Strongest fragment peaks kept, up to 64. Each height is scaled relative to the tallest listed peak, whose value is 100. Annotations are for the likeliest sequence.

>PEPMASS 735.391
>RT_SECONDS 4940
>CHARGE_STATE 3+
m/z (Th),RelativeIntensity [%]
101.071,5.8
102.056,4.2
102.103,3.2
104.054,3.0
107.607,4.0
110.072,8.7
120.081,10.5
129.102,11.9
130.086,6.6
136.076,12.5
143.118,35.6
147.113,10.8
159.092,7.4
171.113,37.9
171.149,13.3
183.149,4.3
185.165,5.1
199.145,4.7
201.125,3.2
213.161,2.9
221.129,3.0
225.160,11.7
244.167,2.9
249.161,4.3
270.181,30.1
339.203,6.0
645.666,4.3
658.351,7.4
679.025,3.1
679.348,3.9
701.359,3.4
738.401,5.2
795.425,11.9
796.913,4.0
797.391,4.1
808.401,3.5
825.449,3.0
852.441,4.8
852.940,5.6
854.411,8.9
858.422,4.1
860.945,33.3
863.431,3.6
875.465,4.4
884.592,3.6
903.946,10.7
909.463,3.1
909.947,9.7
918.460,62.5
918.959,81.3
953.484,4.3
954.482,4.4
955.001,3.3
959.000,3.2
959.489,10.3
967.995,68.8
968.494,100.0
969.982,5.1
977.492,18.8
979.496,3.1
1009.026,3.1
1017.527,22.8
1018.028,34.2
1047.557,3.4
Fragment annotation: 147.113 = y1 +K, 738.401 = y12(2+), 795.425 = y13(2+) +N, 860.945 = y14(2+) +M, 918.460 = y15(2+) +D, 967.995 = y16(2+) +V, 645.666 = y16(3+), 1017.527 = y17(2+) +V, 171.113 = b2 +GL, 270.181 = b3 +V, 129.102 = y1-18, 130.086 = y1-17, 852.441 = y14-17(2+), 909.463 = y15-18(2+), 909.947 = y15-17(2+), 959.489 = y16-17(2+), 143.118 = a2, 171.149 = int VV-28, 185.165 = int LV-28, 199.145 = int VV, 213.161 = int LV, 101.071 = immonium Q, 102.056 = immonium E, 104.054 = immonium M, 120.081 = immonium F, 852.940 = y14-17(2+) M+1, 918.959 = y15(2+) M+1, 968.494 = y16(2+) M+1, 1018.028 = y17(2+) M+1
Candidates:
1) GLVVDMNGFEEERRLAQLK (probable)
PTMs: none
Elemental formula: C95H158N28O30S
Theoretical neutral mass: 2203.1419 Da
Bonds covered: 7 of 18
Protein: Alanine--tRNA ligase, cytoplasmic (Aars1, Q8BGQ7)
Taxon: Mus musculus
Neutral mass: 2203.151 Da
Order not shown by the fragments: G1-L2, G8-L18

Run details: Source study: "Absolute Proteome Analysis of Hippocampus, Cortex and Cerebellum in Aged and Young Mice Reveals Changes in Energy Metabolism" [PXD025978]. Sample origin: Mus musculus. Conditions of this sample: strain: C57BL/10J; extract: SDS lysate, MED FASP LysC and trypsin digest. The peptides come from proteins digested with trypsin. The peptide ions were fragmented by HCD; the mass spectrometer was Q Exactive HF.